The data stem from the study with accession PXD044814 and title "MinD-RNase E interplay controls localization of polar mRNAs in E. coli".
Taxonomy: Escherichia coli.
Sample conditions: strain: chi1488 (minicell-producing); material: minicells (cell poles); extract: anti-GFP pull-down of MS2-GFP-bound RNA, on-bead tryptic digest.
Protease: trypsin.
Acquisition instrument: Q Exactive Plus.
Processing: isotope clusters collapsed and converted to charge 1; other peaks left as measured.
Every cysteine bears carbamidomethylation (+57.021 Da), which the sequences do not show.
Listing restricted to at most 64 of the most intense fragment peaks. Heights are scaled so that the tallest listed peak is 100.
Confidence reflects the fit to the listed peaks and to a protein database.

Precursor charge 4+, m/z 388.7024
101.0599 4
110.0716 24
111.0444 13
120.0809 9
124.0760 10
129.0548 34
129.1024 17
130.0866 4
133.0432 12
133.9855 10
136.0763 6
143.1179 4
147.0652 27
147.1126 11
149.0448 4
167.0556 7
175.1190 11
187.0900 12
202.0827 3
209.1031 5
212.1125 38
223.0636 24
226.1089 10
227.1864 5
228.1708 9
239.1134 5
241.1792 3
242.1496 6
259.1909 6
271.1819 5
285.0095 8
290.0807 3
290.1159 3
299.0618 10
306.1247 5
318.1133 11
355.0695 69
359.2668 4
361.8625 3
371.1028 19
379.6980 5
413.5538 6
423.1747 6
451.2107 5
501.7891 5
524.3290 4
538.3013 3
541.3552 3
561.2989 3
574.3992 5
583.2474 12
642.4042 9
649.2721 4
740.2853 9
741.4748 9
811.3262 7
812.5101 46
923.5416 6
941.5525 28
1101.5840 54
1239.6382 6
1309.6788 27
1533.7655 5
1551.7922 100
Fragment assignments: none
Possible sequences: no reliable match
Observed mass: 1550.780 Da